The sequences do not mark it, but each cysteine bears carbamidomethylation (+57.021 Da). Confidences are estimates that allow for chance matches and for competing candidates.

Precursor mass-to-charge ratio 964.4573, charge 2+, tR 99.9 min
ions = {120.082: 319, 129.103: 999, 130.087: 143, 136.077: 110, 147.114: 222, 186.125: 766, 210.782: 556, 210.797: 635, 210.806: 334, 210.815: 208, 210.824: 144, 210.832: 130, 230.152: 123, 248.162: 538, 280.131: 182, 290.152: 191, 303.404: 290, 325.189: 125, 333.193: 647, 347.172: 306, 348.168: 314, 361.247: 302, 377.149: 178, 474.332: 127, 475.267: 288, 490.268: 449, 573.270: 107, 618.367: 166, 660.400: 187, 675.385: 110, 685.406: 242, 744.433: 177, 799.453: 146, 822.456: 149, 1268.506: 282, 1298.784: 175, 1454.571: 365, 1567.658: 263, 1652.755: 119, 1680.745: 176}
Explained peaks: 147.114: y(1), 248.162: y(2), 361.247: y(3), 474.332: y(4), 660.400: y(6), 348.168: b(2), 1268.506: b(11), 1454.571: b(13), 1567.658: b(14), 1680.745: b(15), 129.103: y(1)-H2O, 130.087: y(1)-NH3, 230.152: y(2)-H2O, 1652.755: a(15), 136.077: imm(Y)
First choice: [Formyl]-YRPGYNADMGDEGLLTK, 0.35; else other, 0.65
Measured neutral mass: 1926.900 Da

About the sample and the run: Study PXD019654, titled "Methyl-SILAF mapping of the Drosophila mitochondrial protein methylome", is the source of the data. Origin (species): Drosophila melanogaster. Protein digestion was performed with trypsin. Fragmentation method: HCD.